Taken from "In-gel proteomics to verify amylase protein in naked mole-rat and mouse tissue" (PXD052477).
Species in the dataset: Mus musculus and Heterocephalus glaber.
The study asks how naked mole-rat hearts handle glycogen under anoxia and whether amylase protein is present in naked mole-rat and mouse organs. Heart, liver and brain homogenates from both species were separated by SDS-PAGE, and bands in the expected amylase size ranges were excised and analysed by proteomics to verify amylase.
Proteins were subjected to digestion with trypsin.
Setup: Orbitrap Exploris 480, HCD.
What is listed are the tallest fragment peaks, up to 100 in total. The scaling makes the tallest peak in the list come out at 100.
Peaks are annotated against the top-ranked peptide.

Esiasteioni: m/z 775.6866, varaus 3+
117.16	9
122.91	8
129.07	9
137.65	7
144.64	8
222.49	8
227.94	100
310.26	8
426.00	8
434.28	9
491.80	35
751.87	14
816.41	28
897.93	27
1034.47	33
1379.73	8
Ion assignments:
y8²⁺ 434.28
y9²⁺ 491.80
y14²⁺ 751.87
y15²⁺ 816.41
y16²⁺ 897.93
y19²⁺ 1034.47
Match: EQSGEYEC[Carbamidomethyl]SASN[Deamidated]DVAAPVVRR
Certainty: 90%
PTMs: carbamidomethylation on C8 and deamidation on N12
Chemical formula: C94H149N29O38S
Theoretical neutral mass: 2324.0339 Da
Precursor error: +1.7 ppm
Cleavages seen: 6 of 20
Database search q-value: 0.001
Measured neutral mass: 2324.038 Da
Stretches of unproven order: E1-Q2, S3-E5, C8-N12, V14-R21